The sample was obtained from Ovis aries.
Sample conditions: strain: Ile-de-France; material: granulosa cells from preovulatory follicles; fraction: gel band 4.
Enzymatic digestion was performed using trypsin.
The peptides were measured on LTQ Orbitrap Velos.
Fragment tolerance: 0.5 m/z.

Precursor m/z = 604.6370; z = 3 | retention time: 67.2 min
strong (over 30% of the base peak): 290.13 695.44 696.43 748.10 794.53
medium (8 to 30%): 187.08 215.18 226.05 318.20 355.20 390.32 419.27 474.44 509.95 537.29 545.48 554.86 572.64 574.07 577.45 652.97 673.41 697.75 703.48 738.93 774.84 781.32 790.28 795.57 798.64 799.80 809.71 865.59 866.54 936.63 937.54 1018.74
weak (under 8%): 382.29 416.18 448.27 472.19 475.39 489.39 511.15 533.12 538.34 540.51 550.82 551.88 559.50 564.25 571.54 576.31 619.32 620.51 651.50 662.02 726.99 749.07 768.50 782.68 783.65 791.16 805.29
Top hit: (+57.02)-M(+15.99)LTAEEKAAVTGFWGK (likely, 70%)
Observed mass: 1810.889 Da
Matched peaks:
mz,ion
290.13,a(2)
318.20,b(2)
390.32,y(3)
419.27,b(3)
474.44,b(8)++
509.95,b(9)++
533.12,y(10)++
537.29,y(4)
559.50,b(10)++
576.31,y(5)-H2O
577.45,y(5)-NH3
619.32,b(5)
652.97,y(12)-H2O++
662.02,y(12)++
695.44,y(6)
696.43,y(6) 13C
697.75,y(13)++
738.93,y(14)-H2O++
748.10,y(14)++
794.53,y(7)
795.57,y(7) 13C
865.59,y(8)
866.54,y(8) 13C
936.63,y(9)
937.54,y(9) 13C